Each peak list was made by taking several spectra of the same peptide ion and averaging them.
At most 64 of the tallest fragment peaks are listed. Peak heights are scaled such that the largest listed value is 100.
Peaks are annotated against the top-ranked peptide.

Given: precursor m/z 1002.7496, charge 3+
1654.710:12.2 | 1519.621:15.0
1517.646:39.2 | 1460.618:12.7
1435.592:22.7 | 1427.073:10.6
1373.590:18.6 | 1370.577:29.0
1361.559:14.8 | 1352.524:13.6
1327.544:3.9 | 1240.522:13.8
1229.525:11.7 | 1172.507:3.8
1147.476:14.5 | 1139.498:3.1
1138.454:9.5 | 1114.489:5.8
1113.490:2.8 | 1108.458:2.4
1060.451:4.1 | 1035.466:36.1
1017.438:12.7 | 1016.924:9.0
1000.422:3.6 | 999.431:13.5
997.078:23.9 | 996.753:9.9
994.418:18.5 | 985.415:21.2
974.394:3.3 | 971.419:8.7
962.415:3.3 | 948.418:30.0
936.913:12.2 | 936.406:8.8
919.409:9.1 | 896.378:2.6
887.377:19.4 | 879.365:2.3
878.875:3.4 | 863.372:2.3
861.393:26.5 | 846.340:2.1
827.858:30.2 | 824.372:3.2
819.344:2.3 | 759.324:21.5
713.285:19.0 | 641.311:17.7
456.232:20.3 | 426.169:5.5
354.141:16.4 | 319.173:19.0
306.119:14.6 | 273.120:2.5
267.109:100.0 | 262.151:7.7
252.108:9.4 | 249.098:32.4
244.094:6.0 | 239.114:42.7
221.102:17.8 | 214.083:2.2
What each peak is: y2 +SR 262.15, y3 +G 319.17, y4 +H 456.23, y6 +GQ 641.31, y8 +GY 861.39, y9 +S 948.42, y10 +S 1035.47, y11 +H 1172.51, y12 +G 1229.53, y14 +GS 1373.59, y15 +S 1460.62, y16 +G 1517.65, y16++ 759.32, y17 +H 1654.71, y17++ 827.86, y20++ +YSQ 1016.92, y21++ +S 1060.45, y23++ +SS 1147.48, y28++ 1370.58, b2 +HE 267.11, b3 +S 354.14, b7 713.29, b10 +SSS 974.39, b13 +YSQ 1352.52, y10-H2O 1017.44, y17-NH3++ 819.34, y23-H2O++ 1138.45, y28-H2O++ 1361.56, b2-H2O 249.10, a2 239.11, prec-H2O+++ 996.75, prec-NH3+++ 997.08, internal SGQ 273.12
Shortlist:
- HESSSGQSSSYSQHGSGSGHSSGYGQHGSR - 99%
Modified residues: none | Molecular formula: C118H172N44O50 | Monoisotopic mass: 3005.2269 Da | Share of listed intensity explained: 71% | Backbone bonds with an ion: 18 of 29 | Source protein: Hornerin (HRNR, Q86YZ3) | Residues the ladder does not order: H1-E2, S4-Q7, Y11-Q13, G17-S18, G23-Y24, G25-Q26, S29-R30

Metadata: The sample is from Homo sapiens. Acquired with HCD fragmentation.